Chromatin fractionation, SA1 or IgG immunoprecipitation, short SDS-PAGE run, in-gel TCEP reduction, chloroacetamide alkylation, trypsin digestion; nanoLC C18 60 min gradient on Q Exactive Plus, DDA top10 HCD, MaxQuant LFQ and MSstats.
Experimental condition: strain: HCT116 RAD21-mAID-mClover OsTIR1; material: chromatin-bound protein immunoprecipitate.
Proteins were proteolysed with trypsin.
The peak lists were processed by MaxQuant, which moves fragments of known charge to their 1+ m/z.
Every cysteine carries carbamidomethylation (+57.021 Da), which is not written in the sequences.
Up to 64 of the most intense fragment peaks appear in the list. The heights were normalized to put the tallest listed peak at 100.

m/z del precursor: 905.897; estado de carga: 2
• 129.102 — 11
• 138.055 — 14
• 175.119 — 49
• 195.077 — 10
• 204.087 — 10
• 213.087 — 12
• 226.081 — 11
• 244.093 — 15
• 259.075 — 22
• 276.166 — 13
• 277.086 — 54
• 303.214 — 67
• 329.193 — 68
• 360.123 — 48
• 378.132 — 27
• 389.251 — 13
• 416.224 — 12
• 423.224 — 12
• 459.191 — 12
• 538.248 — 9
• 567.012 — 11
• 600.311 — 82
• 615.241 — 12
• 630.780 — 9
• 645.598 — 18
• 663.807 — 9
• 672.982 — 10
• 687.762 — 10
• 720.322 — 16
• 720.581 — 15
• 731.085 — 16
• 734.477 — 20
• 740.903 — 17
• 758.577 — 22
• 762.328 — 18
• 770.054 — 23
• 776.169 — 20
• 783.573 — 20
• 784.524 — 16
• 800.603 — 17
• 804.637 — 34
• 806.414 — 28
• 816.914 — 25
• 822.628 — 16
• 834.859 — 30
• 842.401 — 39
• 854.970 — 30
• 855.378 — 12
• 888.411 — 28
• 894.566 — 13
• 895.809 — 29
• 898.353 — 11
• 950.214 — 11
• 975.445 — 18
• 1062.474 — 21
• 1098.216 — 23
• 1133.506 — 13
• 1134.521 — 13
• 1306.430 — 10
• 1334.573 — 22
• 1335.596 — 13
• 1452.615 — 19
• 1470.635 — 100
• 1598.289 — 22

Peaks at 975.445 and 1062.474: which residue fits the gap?
The gap is 87.029, which matches serine (S), residue mass 87.032.

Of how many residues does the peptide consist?
18 residues.

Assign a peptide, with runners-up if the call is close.
1) M(ox)ETVSNASSSSNPSSPGR	0.99

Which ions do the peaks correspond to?
175.119,y1
213.087,b2-CH4SO
259.075,b2-H2O
277.086,b2
329.193,y3
360.123,b3-H2O
378.132,b3
416.224,y4
459.191,b4-H2O
600.311,y6
888.411,y9
975.445,y10
1062.474,y11
1133.506,y12
1334.573,y14

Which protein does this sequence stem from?
Sister chromatid cohesion protein PDS5 homolog B (PDS5B, Q9NTI5), residues 1152 to 1169.